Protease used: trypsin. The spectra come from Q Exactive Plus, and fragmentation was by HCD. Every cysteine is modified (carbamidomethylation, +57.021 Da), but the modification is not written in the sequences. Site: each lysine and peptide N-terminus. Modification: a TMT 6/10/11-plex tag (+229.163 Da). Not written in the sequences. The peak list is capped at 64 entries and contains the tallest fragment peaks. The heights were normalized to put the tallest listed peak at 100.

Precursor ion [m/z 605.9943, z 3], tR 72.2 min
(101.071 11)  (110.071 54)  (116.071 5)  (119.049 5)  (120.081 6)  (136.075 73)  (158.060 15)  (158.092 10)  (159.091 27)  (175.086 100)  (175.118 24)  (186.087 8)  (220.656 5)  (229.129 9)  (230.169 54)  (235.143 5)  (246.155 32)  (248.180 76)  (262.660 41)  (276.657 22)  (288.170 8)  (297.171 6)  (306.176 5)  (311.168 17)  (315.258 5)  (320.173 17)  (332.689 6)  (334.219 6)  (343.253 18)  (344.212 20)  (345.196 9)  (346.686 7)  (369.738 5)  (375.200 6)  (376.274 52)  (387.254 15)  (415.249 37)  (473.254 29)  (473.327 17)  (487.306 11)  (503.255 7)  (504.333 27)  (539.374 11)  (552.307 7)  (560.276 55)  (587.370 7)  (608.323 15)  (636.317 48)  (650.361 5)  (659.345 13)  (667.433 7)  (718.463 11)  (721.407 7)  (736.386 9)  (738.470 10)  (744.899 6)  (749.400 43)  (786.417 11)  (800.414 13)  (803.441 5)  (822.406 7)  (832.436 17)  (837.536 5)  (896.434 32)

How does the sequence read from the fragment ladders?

The precursor m/z of 605.9943 at charge 3+ translates to a neutral mass of 1814.961 Da.

Here is the y series, read from the C-terminus and starting from water plus a proton (19.018):
y1 376.274: +357.256 = K(+229.16)
y2 504.333: +128.059 = Q
y4 718.463: +214.130 = tentatively L/I + T, order unknown
Subtracting the last y ion from MH+: 1097.51 = unidentified residues

Starting from a proton (1.007), the b series reads from the N-terminus:
b1 345.196: +344.189 = D with the terminal +229.16
b2 473.254: +128.058 = Q
b3 636.317: +163.063 = Y
b4 749.400: +113.083 = L/I
b5 896.434: +147.034 = M(+15.99)

From b 896.434, y 718.463 and the neutral mass: 202.08 = tentatively A + M, or D + S, or T + T, order unknown

That gives DQYLM[Oxidation]<202.08><214.130>QK; these steps do not settle the rest. Each L may be isoleucine.

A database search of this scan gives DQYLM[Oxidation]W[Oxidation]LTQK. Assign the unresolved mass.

202.08 = W[Oxidation] (calculated 202.074)
214.130 = LT (calculated 214.132)
Its calculated mass is 1814.964 Da, and the precursor gives 1814.961.

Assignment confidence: good, 90%
Fragment matches: y1+ at 376.27, y2+ at 504.33, y4+ at 718.46, y9++ at 736.39, b1+ at 345.20, b2+ at 473.25, b3+ at 636.32, b4+ at 749.40, b5+ at 896.43, y2-NH3+ at 487.31, y3-H2O+ at 587.37, b5-CH4SO+ at 832.44, a3+ at 608.32, a4+ at 721.41, imm Q at 101.07, imm Y at 136.08, imm W at 159.09, tag ion at 230.17